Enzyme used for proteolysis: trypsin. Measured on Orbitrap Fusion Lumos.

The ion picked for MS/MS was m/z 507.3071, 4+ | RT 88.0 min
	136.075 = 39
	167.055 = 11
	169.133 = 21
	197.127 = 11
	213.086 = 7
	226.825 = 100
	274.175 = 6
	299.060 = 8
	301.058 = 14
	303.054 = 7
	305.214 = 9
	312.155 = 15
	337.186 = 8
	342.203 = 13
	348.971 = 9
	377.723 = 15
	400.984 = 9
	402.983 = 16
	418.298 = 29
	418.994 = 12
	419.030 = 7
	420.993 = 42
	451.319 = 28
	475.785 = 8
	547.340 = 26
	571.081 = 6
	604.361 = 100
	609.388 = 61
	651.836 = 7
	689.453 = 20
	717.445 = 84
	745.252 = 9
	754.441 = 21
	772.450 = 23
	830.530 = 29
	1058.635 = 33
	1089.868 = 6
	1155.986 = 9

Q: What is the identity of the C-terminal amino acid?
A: Lysine [K].

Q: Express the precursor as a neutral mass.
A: Neutral mass: 2025.199 Da; formula: (m/z − 1.00728) × 4.

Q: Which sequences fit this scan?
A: {"(tmtpro)-LEGILLDPVYTGK(tmtpro)": 0.99}

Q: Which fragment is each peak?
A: y1 451.32; y3 609.39; y4 772.45; y12⁴⁺ 402.98; b1 418.30; b2 547.34; b3 604.36; b4 717.45; b5 830.53; b7 1058.64; y4-H2O 754.44; y4-H2O²⁺ 377.72; y6-H2O²⁺ 475.79; a4 689.45; internal PV-CO 169.13; internal PV 197.13; internal DP 213.09; internal DPV 312.16; internal LLD 342.20; imm Y 136.08; tag ion 305.21